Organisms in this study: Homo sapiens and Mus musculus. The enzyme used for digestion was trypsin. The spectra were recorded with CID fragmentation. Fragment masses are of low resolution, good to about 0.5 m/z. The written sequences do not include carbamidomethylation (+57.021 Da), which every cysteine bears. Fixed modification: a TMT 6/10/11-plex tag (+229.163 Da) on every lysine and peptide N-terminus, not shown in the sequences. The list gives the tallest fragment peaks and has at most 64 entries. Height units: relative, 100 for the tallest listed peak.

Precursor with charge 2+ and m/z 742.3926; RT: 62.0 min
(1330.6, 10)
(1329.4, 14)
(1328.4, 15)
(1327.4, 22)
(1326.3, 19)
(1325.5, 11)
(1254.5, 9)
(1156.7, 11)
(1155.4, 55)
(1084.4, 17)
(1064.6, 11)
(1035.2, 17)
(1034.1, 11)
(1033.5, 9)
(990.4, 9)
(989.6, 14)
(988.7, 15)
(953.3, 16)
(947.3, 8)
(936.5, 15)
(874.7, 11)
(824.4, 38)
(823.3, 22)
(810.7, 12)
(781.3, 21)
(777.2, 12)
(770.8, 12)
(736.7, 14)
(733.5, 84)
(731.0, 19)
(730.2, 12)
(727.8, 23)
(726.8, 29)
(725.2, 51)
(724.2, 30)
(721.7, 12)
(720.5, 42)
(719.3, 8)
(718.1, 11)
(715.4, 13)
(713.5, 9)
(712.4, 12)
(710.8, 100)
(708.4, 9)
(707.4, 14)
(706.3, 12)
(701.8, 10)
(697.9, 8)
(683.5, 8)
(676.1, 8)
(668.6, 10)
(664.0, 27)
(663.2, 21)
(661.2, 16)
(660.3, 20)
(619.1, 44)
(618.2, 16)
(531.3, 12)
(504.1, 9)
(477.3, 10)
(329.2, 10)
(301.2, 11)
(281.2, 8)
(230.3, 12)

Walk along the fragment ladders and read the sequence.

In neutral form, the 2+ precursor at m/z 742.3926 has a mass of 1482.771 Da.

y ions read from the C-terminal end; the starting point is water plus a proton (19.018):
y ion 824.4: +805.4 = a gap that this step does not resolve
y ion 953.3: +128.9 = E
y ion 1084.4: +131.1 = M
y ion 1155.4: +71.0 = A
Gap between the last y ion and the whole peptide (MH+): 328.4 = V with the terminal +229.16

From a start of one proton (1.007), the b ions read from the N-terminal end:
b1 329.2: +328.2 = V with the terminal +229.16
b3 531.3: +202.1 = possibly A + M, or D + S, or T + T
b4 660.3: +129.0 = E
b5 823.3: +163.0 = Y
b6 936.5: +113.2 = L/I
b7 1064.6: +128.1 = Q
How far from the last b ion to MH+ minus water? 401.2 = a gap that this step does not resolve

Putting the steps together: VAMEYLQ(401.2 Da). This is not a full sequence. Any L could be I.

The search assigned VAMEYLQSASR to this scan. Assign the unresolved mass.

The gap of 401.2 is SASR, calculated 401.202.
Its calculated mass is 1482.770 Da, and the precursor gives 1482.771.

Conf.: secure
Assignments:
y7 824.4
y8 953.3
y8++ 477.3
y9 1084.4
y10 1155.4
b1 329.2
b3 531.3
b4 660.3
b5 823.3
b6 936.5
b7 1064.6
a1 301.2
precursor-H2O++ 733.5